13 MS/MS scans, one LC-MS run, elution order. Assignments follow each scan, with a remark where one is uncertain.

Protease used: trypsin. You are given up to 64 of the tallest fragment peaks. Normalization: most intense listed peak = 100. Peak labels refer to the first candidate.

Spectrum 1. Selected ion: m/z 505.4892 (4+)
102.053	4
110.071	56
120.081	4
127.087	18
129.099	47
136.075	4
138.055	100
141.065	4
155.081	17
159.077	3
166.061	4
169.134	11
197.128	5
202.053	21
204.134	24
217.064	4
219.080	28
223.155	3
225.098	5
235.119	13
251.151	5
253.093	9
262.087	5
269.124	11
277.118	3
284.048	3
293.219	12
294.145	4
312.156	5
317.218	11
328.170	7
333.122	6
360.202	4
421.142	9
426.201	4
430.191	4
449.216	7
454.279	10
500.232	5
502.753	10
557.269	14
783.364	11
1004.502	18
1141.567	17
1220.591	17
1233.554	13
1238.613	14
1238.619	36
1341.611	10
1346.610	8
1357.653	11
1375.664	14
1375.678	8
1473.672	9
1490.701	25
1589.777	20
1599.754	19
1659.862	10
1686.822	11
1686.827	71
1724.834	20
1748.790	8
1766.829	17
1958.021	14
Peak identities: y2+ +GK = 204.134 | y3+ +I = 317.218 | y4+ +H = 454.279 | y6++ +HQ = 360.202 | y10+ = 1004.502 | y10++ = 502.753 | y11+ +H = 1141.567 | y12+ +P = 1238.613 | y13+ +H = 1375.678 | y14+ +D = 1490.701 | y15+ +V = 1589.777 | y16+ +P = 1686.822 | b2+ +AM[Oxidation] = 219.080 | b3+ +N = 333.122 | y14-NH3+ = 1473.672 | b2-CH4SO+ = 155.081 | b3-CH4SO+ = 269.124 | internal PVD = 312.156 | internal NPVD = 426.201 | internal PVDH = 449.216 | imm. H = 110.071
Top hit: AM[Oxidation]NPVDHPHGGGNHQHIGK
Assignment confidence: 99%
Mods: oxidation on M2; Matched intensity: 34%; Backbone bonds with an ion: 12 of 18; Peptide ends: one end was not made by the enzyme; Residues whose order the peaks leave open: A1-M2, G10-N13, H14-Q15, G18-K19

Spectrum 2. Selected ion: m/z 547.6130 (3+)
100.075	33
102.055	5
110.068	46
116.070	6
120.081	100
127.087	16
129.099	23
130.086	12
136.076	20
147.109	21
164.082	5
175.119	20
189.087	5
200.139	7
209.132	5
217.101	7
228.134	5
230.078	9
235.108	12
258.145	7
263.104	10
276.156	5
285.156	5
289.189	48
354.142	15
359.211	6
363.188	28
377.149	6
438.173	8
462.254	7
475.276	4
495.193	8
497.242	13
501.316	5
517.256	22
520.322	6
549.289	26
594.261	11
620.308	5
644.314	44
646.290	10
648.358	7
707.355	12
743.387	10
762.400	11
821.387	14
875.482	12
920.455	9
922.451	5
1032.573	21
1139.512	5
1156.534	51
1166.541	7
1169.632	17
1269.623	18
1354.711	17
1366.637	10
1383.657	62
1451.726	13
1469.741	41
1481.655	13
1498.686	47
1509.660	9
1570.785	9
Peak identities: y2+ +EK = 276.156 | y3+ +S = 363.188 | y4+ +V = 462.254 | y5+ +S = 549.289 | y6+ +V = 648.358 | y7+ +N = 762.400 | y8+ +I = 875.482 | b11++ = 497.242 | y1-NH3+ = 130.086 | y2-H2O+ = 258.145 | y15-NH3+ = 1451.726 | imm. E = 102.055
Top hit: ATN[Deamidated]GGAHGVINVSVSEK
Assignment confidence: 55%

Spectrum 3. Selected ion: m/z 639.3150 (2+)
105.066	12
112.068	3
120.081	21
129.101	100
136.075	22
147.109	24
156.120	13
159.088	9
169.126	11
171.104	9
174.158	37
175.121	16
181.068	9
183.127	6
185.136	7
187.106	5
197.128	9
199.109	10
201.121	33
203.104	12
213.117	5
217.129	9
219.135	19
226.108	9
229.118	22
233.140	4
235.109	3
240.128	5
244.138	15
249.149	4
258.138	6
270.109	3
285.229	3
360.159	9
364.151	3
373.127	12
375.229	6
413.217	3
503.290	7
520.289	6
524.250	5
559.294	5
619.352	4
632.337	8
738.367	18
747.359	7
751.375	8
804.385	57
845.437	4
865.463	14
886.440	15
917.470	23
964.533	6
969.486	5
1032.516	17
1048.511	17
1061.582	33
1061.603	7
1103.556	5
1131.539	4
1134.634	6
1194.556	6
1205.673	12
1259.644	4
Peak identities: y1+ +R = 175.121 | y5+ = 503.290 | y6+ +E = 632.337 | y7+ +D = 747.359 | y8+ +G = 804.385 | y9+ +I = 917.470 | y10+ +M = 1048.511 | b2+ +DI = 229.118 | b3+ +M = 360.159 | a2+ = 201.121
Top hit: DIMIGDEASAVR via the M+1 peak
Assignment confidence: 99%
Mods: none; Matched intensity: 25%; Backbone bonds with an ion: 7 of 11; Residues whose order the peaks leave open: D1-I2, A8-V11

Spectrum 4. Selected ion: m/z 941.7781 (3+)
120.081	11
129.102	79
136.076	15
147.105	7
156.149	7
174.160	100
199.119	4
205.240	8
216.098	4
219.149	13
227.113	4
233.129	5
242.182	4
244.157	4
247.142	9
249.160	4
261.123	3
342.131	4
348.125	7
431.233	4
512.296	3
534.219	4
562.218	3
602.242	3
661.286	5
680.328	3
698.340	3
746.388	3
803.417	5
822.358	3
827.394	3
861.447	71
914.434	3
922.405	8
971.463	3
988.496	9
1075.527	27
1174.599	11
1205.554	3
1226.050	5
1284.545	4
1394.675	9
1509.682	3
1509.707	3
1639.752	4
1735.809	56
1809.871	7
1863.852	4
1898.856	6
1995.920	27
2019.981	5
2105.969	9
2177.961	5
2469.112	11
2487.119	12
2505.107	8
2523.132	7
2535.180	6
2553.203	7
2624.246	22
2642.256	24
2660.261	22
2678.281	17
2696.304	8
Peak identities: y4+ = 512.296 | y6+ +YA = 746.388 | y7+ +G = 803.417 | y9+ +QG = 988.496 | y10+ +S = 1075.527 | y11+ +V = 1174.599 | y13+ +GY = 1394.675 | y14+ +D = 1509.707 | y16+ +PE = 1735.809 | y17+ +Y = 1898.856 | y18+ +P = 1995.920 | b2+ +FV = 247.142 | b7+ = 827.394 | y9-NH3+ = 971.463 | y19-H2O+ = 2105.969 | b4-H2O+ = 431.233 | a2+ = 219.149 | internal PED = 342.131 | internal PEDGY = 562.218 | internal PYPED = 602.242 | internal PEDGYV = 661.286 | imm. F = 120.081 | imm. Y = 136.076
Top hit: FVTTYSQPYPEDGYVSQGGYASHIR via the M+1 peak
Assignment confidence: 99%
Mods: none; Matched intensity: 32%; Backbone bonds with an ion: 12 of 24; Residues whose order the peaks leave open: F1-V2, T3-Q7, P10-E11, G13-Y14, Q17-G18, Y20-A21, S22-R25

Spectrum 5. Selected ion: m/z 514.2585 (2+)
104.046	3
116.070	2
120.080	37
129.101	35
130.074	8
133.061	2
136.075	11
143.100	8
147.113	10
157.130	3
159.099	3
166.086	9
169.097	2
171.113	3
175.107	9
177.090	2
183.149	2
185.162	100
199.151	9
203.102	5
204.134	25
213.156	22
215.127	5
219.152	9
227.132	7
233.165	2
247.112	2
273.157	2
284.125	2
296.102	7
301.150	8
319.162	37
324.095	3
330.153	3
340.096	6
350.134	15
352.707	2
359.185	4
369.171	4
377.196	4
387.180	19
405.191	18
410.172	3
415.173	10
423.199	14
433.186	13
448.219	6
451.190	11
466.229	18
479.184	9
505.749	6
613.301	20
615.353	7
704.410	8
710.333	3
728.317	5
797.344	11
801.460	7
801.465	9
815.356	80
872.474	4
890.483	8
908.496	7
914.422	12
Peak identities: y1+ +K = 147.113 | y2+ +G = 204.134 | y3+ +N[Deamidated] = 319.162 | y4+ +F = 466.229 | y5+ +F = 613.301 | y6+ +D = 728.317 | y7+ +S = 815.356 | y8+ +V = 914.422 | b2+ +LV = 213.156 | y1-H2O+ = 129.101 | y3-H2O+ = 301.150 | y4-H2O+ = 448.219 | y7-H2O+ = 797.344 | a2+ = 185.162 | p-NH3++ = 505.749 | internal SDF = 350.134 | internal DFF = 410.172 | imm. F = 120.080
Top hit: LVSDFFN[Deamidated]GK
Assignment confidence: 99%
Mods: deamidation on N7; Matched intensity: 61%; Backbone bonds with an ion: 8 of 8; Residues whose order the peaks leave open: none

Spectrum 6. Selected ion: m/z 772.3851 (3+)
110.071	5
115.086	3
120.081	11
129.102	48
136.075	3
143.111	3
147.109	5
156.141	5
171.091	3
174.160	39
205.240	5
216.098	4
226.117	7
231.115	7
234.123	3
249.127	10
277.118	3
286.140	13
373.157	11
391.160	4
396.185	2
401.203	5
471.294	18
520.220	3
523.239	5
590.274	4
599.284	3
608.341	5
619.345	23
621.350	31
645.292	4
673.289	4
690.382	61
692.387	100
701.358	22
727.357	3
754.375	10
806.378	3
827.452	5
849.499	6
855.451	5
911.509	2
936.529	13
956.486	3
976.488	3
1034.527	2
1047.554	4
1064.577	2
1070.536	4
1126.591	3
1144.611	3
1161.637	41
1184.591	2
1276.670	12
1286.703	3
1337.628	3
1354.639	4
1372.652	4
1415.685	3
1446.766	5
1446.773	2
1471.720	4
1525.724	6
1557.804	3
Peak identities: y4+ = 471.294 | y5+ +H = 608.341 | y8+ +GAL = 849.499 | y9+ +S = 936.529 | y10+ +Q = 1064.577 | y11+ +P = 1161.637 | y12+ +D = 1276.670 | y14+ +GI = 1446.773 | b2+ +EF = 277.118 | b3+ +N = 391.160 | y1-H2O+ = 129.102 | y10-NH3+ = 1047.554 | y11-NH3+ = 1144.611 | y15-NH3+ = 1557.804 | b3-H2O+ = 373.157 | b4-H2O+ = 520.220 | a2+ = 249.127 | internal SGA = 216.098 | internal GID = 286.140 | imm. H = 110.071 | imm. F = 120.081
Top hit: EFNFNSQGIDPQSGALHPLNK via the M+2 peak
Assignment confidence: 98%
Mods: none; Matched intensity: 34%; Backbone bonds with an ion: 10 of 20; Residues whose order the peaks leave open: E1-F2, F4-Q7, G8-I9, G14-L16, P18-K21

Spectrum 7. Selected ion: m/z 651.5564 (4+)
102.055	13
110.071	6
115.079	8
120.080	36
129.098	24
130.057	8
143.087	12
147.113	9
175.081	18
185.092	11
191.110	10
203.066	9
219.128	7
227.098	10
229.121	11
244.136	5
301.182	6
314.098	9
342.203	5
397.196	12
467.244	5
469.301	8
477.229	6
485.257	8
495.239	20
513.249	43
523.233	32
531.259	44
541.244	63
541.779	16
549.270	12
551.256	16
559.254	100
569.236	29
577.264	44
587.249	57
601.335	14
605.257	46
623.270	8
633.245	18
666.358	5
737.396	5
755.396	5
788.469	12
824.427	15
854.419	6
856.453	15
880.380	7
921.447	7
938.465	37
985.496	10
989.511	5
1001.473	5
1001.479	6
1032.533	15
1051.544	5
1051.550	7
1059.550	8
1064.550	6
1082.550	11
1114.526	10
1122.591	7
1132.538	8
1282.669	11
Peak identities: y1+ +K = 147.113 | y6+ = 666.358 | y7+ +A = 737.396 | y8+ +S = 824.427 | y9+ +N = 938.465 | y10+ +I = 1051.550 | y11+ +A = 1122.591 | b2+ +DS = 203.066 | y9-NH3+ = 921.447 | b3-H2O+ = 314.098 | b15-H2O++ = 880.380 | imm. E = 102.055 | imm. H = 110.071 | imm. F = 120.080
Top hit: DSEFVEHLNNFM[Oxidation]AINSADHIGPK via the M+2 peak
Assignment confidence: 75%
Other contenders: DSEFVEHLN[Deamidated]NFM[Oxidation]AINSADHIGPK via the M+1 peak (10%); DSEFVEHLNN[Deamidated]FM[Oxidation]AINSADHIGPK via the M+1 peak (5%)

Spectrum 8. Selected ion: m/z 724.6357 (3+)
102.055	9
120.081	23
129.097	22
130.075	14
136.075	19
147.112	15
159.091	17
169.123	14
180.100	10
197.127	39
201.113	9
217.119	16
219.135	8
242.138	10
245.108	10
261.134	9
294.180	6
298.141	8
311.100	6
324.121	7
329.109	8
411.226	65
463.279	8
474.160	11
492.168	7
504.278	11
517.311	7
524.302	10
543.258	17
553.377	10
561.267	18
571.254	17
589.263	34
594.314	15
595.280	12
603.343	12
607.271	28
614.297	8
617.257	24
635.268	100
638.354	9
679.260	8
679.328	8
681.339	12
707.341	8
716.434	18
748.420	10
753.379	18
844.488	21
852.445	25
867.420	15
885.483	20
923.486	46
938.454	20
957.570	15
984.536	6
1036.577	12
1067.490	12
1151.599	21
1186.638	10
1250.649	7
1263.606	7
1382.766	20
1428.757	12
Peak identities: y1+ +K = 147.112 | y4+ +HFY = 594.314 | y5+ +S = 681.339 | y6+ +W = 867.420 | y7+ +A = 938.454 | y8+ +E = 1067.490 | b3-H2O+ = 324.121 | a1+ = 102.055 | imm. F = 120.081 | imm. Y = 136.075 | imm. W = 159.091
Top hit: EDPFAEDDWEAWSHFYK
Assignment confidence: 90%
Mods: none; Matched intensity: 16%; Backbone bonds with an ion: 6 of 16; Peptide ends: one end was not made by the enzyme; Residues whose order the peaks leave open: E1-W9, H14-Y16

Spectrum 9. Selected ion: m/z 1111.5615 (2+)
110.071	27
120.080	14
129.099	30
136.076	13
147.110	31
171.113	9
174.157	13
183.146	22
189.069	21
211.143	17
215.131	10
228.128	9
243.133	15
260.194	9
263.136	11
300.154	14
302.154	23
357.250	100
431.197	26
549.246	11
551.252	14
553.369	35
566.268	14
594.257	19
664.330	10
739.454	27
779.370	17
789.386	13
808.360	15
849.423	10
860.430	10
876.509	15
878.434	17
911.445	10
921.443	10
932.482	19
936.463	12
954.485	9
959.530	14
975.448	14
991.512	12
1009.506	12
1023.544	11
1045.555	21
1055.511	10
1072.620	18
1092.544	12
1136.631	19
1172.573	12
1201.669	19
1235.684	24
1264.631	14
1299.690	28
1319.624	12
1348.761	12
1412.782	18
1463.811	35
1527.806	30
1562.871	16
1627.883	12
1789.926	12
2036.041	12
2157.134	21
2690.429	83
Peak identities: y2+ +LK = 260.194 | y3+ +P = 357.250 | y5+ +PV = 553.369 | y6+ +W = 739.454 | y7+ +H = 876.509 | y8+ +M[Oxidation] = 1023.544 | y9+ +L = 1136.631 | y10+ +Y = 1299.690 | y11+ +L = 1412.782 | y12+ +D = 1527.806 | y14+ +YV = 1789.926 | b2+ +MG = 189.069 | b3+ +L = 302.154 | b4+ +E = 431.197 | b5+ +Y = 594.257 | b7+ +VD = 808.360 | b8+ +L = 921.443 | y12-CH4SO+ = 1463.811 | y13-CH4SO+ = 1562.871 | a5+ = 566.268 | internal GLE = 300.154 | imm. H = 110.071 | imm. Y = 136.076
Top hit: MGLEYVDLYLM[Oxidation]HWPVPLK via the M+2 peak
Assignment confidence: 99%
Mods: oxidation on M11; Matched intensity: 45%; Backbone bonds with an ion: 14 of 17; Residues whose order the peaks leave open: M1-G2, P14-V15, L17-K18

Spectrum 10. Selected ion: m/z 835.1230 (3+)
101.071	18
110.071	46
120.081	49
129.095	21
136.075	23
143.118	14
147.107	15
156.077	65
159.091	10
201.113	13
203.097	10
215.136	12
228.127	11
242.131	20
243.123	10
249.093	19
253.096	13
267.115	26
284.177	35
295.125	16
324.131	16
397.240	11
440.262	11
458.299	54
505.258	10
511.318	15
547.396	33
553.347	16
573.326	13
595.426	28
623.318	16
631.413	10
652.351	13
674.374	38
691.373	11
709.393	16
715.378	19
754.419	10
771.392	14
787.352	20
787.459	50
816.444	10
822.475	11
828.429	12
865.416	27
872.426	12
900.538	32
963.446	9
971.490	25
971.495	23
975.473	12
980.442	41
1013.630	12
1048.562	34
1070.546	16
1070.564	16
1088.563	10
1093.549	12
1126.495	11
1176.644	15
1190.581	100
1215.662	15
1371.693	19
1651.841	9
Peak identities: y4+ = 458.299 | y5+ +D = 573.326 | y6+ +T = 674.374 | y7+ +L = 787.459 | y8+ +L = 900.538 | y9+ +L = 1013.630 | y14-NH3++ = 715.378 | a2+ = 143.118 | imm. Y = 136.075
Top hit: GILLEAYSPLGSSN[Deamidated]SLLLTDPTIK
Assignment confidence: 60%
Other contenders: GILLEAYSPLGSSNSLLLTDPTIK via the M+1 peak (5%)

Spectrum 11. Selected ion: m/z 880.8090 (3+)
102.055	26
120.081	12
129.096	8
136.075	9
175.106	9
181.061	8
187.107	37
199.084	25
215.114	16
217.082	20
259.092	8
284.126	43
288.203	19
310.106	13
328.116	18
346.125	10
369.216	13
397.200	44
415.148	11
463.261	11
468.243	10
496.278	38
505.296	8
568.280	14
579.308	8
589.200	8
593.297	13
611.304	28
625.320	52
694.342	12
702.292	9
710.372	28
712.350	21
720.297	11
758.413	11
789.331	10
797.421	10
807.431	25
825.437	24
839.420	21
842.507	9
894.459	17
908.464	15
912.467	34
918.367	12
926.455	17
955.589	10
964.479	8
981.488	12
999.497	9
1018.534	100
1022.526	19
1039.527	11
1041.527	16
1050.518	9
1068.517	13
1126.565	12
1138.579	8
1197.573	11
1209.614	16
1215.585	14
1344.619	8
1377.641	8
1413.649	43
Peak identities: y2+ +IR = 288.203 | y7+ = 758.413 | y9+ +PY = 1018.534 | b9+ = 1041.527 | b10+ +P = 1138.579 | b11+ +A = 1209.614 | b5-H2O+ = 568.280 | a1+ = 102.055 | imm. Y = 136.075
Top hit: EPPYVINLDPAVLTVPYGANIDIR via the M+1 peak
Assignment confidence: 60%

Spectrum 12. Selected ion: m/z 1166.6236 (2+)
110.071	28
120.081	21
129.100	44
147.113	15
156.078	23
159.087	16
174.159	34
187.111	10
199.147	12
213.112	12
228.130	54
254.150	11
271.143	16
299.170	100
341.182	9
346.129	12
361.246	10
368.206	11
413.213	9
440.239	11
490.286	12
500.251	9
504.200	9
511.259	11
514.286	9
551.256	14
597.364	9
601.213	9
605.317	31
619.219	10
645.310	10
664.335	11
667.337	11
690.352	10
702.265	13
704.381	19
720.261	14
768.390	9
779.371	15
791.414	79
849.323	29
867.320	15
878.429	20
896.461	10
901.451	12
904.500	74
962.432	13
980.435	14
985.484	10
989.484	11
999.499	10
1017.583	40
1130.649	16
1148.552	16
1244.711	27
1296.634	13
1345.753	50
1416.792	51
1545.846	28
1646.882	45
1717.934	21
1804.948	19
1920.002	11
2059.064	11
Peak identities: y1+ +K = 147.113 | y3+ +TI = 361.246 | y4+ +E = 490.286 | y5+ +D = 605.317 | y6+ +V = 704.381 | y7+ +S = 791.414 | y8+ +L = 904.500 | y9+ +I = 1017.583 | y10+ +L = 1130.649 | y11+ +N = 1244.711 | y12+ +T = 1345.753 | y13+ +A = 1416.792 | y14+ +E = 1545.846 | y15+ +T = 1646.882 | y16+ +A = 1717.934 | y17+ +S = 1804.948 | b2+ +IN = 228.130 | b3+ +A = 299.170 | b10+ = 985.484 | b7-NH3+ = 667.337 | b8-NH3+ = 768.390 | b13-NH3+ = 1296.634 | internal NALN = 413.213
Top hit: INALNSATEATNLILSVDETIK via the M+2 peak
Assignment confidence: 50%
Other contenders: INALN[Deamidated]SATEATNLILSVDETIK via the M+1 peak (50%)

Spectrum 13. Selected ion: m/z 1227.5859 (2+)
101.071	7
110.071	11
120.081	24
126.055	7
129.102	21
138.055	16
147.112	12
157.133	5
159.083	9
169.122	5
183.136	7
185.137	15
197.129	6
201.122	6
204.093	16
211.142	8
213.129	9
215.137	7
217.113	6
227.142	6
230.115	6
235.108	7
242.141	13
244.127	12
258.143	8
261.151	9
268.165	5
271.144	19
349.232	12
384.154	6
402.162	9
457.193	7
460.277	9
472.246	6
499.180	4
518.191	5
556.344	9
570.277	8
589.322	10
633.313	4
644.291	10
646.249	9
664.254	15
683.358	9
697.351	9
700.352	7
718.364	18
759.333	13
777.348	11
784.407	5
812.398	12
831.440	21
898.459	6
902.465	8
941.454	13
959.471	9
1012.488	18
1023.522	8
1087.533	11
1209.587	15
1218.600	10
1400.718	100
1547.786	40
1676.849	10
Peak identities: y1+ +K = 147.112 | y4+ +AIE = 460.277 | y5+ +E = 589.322 | y6+ +E = 718.364 | y7+ +L = 831.440 | y12+ = 1400.718 | y13+ +F = 1547.786 | y14+ +E = 1676.849 | y17++ +GAL = 959.471 | b7+ = 664.254 | b8+ +L = 777.348 | y1-H2O+ = 129.102 | y2-H2O+ = 258.143 | y6-H2O+ = 700.352 | y20-NH3++ = 1087.533 | b5-H2O+ = 518.191 | b7-H2O+ = 646.249 | b8-H2O+ = 759.333 | a2+ = 235.108 | internal TGA = 230.115 | internal PTEE = 457.193 | internal PTEEI = 570.277 | internal PTEEIL = 683.358 | imm. F = 120.081
Top hit: DFDGTGALEFPTEEILEEAIEK via the M+1 peak
Assignment confidence: 90%
Mods: none; Matched intensity: 51%; Backbone bonds with an ion: 10 of 21; Residues whose order the peaks leave open: D1-T5, G6-A7, P11-I15, A19-E21